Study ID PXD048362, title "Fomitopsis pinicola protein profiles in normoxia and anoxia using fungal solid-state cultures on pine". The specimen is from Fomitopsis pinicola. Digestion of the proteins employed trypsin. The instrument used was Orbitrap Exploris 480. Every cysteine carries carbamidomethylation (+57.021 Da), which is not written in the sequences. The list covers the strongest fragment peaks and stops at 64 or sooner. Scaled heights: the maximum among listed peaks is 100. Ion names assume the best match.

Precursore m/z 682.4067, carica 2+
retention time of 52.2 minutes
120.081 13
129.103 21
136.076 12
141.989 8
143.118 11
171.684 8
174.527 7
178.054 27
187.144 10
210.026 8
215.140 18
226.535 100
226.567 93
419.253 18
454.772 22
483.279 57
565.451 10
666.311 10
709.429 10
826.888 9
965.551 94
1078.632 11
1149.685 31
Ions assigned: 215.14 [b2], 709.43 [b7], 419.25 [b8++], 454.77 [b9++], 965.55 [b10], 483.28 [b10++], 1078.63 [b11], 1149.69 [b12], 187.14 [a2]
Ranking:
1. ITARPAVQAGIAVP | 99%
Chemical formula: C61H106N18O17
Error: +0.4 ppm
Share of listed intensity explained: 45%
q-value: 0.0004
Protein match: Glutathione S-transferase C-terminal-like protein (FOMPIDRAFT_161269, S8FX65)
Order not shown by the fragments: I1-T2, A3-V7, V13-P14